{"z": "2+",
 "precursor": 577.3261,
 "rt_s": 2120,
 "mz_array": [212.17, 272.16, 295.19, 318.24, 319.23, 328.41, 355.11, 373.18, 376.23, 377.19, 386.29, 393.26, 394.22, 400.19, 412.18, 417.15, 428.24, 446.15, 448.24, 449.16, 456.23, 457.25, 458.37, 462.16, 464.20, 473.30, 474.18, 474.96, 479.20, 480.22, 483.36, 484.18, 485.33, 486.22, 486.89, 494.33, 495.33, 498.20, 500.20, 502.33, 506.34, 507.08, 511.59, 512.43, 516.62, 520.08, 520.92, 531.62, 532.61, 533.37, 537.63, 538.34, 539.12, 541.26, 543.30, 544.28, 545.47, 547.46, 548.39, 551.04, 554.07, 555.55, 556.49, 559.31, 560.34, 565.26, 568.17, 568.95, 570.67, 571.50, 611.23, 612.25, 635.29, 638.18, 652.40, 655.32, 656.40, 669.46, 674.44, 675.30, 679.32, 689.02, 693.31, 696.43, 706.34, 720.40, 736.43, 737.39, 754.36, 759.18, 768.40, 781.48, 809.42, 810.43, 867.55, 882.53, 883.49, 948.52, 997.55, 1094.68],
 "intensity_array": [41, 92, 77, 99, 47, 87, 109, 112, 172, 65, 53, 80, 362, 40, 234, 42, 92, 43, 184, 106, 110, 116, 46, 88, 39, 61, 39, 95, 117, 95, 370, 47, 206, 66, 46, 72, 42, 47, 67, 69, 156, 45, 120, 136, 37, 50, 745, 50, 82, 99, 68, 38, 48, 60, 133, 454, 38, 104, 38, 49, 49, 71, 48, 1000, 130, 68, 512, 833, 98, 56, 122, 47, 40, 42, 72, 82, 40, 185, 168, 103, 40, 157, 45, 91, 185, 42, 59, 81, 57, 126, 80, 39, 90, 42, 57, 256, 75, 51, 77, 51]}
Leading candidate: RDNVPNLRGL
Chance of being right: 99%
Mods: none; Formula: C48H84N18O15; Theoretical neutral mass: 1152.6364 Da; Error: +1.1 ppm; Matched intensity: 21%; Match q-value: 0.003; Observed mass: 1152.638 Da; Order taken from the database: P5-N6, G9-L10
Peak annotations:
b2: 272.16
b3: 386.29
a4: 457.25
b8^2+: 483.36
b4: 485.33
b4 isotope: 486.22
b5-NH3: 565.26
precursor-H2O^2+: 568.17
y6-NH3: 652.40
y6: 669.46
b6-NH3: 679.32
b6: 696.43
y7: 768.40
b7: 809.42
b7 isotope: 810.43
y8: 882.53
y8 isotope: 883.49
b8-NH3: 948.52
y9: 997.55

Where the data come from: This sample is of Homo sapiens origin. Experimental condition: method: Orbitrap Fusion Lumos, chymotrypsin digest, CID. Digestion: chymotrypsin. Fragmentation used: CID. Fragments were measured at unit resolution, so match them within 0.5 m/z.